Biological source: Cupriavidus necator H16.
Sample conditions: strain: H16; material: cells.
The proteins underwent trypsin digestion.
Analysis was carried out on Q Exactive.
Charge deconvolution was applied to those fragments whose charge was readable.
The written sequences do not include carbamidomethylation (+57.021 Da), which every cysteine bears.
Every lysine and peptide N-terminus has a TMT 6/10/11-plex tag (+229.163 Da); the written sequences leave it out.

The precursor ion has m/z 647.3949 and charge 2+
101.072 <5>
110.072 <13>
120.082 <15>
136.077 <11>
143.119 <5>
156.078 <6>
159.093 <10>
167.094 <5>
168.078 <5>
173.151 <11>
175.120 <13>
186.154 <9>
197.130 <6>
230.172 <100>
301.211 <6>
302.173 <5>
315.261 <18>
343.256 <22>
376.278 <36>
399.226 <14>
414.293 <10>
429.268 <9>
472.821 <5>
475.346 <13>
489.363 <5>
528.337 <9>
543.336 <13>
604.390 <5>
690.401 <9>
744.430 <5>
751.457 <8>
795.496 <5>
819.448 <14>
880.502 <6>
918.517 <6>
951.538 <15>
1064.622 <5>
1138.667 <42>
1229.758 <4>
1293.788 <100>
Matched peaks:
mz,ion
376.278,y1+
475.346,y2+
604.390,y3+
751.457,y4+
880.502,y5+
951.538,y6+
343.256,b1+
414.293,b2+
543.336,b3+
690.401,b4+
819.448,b5+
918.517,b6+
315.261,a1+
1293.788,prec+
120.082,immonium F
230.172,whole tag
Candidate: IAEFEVK
ID confidence: almost certain
Modifications: only the fixed ones; Chemical formula: C55[13C]8H102N10[15N]2O16; Calculated mass: 1292.7746 Da; Error: +0.5 ppm; Explained intensity: 65%; Backbone bonds with an ion: 6 of 6; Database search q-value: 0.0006; Protein match: Large ribosomal subunit protein bL9 (rplI, Q0K9E8); Taxon: Cupriavidus necator